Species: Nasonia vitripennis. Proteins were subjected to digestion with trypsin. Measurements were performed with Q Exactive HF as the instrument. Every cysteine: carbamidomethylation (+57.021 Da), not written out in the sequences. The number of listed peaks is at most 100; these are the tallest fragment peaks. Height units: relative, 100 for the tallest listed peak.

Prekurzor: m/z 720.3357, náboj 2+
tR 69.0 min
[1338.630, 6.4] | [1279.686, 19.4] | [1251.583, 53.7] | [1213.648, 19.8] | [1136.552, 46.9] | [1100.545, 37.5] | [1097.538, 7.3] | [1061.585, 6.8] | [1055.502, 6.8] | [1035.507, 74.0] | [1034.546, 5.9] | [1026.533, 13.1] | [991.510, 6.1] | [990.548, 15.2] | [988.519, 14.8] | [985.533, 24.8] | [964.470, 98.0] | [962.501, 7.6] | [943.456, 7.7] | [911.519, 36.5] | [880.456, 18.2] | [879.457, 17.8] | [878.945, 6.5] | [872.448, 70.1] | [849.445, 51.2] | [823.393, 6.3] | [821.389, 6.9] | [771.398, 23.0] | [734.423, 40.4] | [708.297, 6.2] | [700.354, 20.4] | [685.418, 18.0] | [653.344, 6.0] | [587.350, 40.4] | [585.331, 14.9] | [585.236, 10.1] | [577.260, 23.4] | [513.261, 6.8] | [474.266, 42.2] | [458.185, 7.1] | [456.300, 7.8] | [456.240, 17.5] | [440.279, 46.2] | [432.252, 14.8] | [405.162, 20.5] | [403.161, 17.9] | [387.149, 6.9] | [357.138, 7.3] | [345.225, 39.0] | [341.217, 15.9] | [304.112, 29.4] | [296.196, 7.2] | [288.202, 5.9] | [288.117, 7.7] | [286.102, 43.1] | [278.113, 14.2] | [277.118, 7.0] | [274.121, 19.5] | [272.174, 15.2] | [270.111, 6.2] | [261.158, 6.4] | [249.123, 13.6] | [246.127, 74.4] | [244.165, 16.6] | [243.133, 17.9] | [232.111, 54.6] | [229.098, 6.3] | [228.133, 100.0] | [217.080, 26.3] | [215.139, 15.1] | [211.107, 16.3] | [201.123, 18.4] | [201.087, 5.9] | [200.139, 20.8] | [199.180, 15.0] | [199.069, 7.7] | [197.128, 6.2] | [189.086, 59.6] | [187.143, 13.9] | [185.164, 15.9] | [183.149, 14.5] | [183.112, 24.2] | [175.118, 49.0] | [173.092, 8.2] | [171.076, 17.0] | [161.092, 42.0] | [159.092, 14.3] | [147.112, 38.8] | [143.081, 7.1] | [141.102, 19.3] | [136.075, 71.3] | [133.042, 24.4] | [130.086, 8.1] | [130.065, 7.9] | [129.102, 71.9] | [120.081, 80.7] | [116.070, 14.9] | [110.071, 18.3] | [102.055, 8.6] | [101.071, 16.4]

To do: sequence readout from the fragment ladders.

With a charge of 2+, the precursor at m/z 720.3357 amounts to 1438.657 Da as a neutral molecule.

The y series goes from the C-terminus, and its starting value is water plus a proton (19.018):
y1 175.118: +156.100 = R
y2 288.202: +113.084 = L/I
y3 345.225: +57.023 = G
y4 474.266: +129.041 = E
y5 587.350: +113.084 = L/I
y6 734.423: +147.073 = F
y7 849.445: +115.022 = D
y8 964.470: +115.025 = D
y9 1035.507: +71.037 = A
y10 1136.552: +101.045 = T
y11 1251.583: +115.031 = D
Subtracting the last y ion from MH+: 188.08 = a gap, perhaps G + M, or S + T

b ions: N-terminus first, starting mass one proton (1.007):
b2 189.086: +188.079 = a gap, perhaps G + M, or S + T
b3 304.112: +115.026 = D
b4 405.162: +101.050 = T

Putting the steps together: {188.079}DTADDFLEGLR. This is not a full sequence. Leu and Ile weigh the same, so both are written L.

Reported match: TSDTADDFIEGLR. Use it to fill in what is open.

188.079 Da is TS, whose residues add up to 188.080.
Whole peptide: calculated 1438.658 Da, measured 1438.657.

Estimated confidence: high
Fragment matches: 175.118 = y1, 288.202 = y2, 345.225 = y3, 474.266 = y4, 587.350 = y5, 734.423 = y6, 849.445 = y7, 964.470 = y8, 1035.507 = y9, 1136.552 = y10, 1251.583 = y11, 189.086 = b2, 304.112 = b3, 405.162 = b4, 171.076 = b2-H2O, 286.102 = b3-H2O, 387.149 = b4-H2O, 458.185 = b5-H2O, 161.092 = a2, 288.117 = internal DTA, 102.055 = E immonium, 120.081 = F immonium